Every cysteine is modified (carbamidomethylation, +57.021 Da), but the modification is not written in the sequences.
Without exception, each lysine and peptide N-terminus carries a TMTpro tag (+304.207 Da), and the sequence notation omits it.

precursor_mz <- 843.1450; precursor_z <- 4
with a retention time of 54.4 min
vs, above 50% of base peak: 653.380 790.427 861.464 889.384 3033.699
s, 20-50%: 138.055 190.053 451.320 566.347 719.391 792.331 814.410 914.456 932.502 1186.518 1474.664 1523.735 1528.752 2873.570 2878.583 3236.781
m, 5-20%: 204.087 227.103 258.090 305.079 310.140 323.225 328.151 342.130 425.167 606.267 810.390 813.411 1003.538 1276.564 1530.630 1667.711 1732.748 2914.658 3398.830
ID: LGEDAAAAQVQDGTAHGGTEPAEPGEAEACR
Match probability: 90%
Modified residues: only the fixed ones
Calculated monoisotopic mass: 3368.5500 Da
Error: +0.3 ppm
Intensity explained: 39%
Protein: Testis-specific Y-encoded-like protein 5 (Tspyl5, D3ZLU5)
Position in protein: 44-74
Order taken from the database: L1-D4, Q9-A15, H16-E20, P21-E23, G25-E26, A27-R31
Assigned peaks: {"y5": 606.27, "y7": 792.33, "y8": 889.38, "y11": 1186.52, "y16": 1667.71, "b4": 719.39, "b5": 790.43, "b6": 861.46, "b7": 932.50, "b8": 1003.54, "internal TEP-18": 310.14, "internal TEP": 328.15}

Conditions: The sample analysed here came from Rattus norvegicus. Experimental condition: material: hippocampus; time: young adult (8 weeks old at start); tmt mix: ethanol gavage and water gavage rats; fraction: 3. Proteins were digested with trypsin. Source instrument: Q Exactive HF.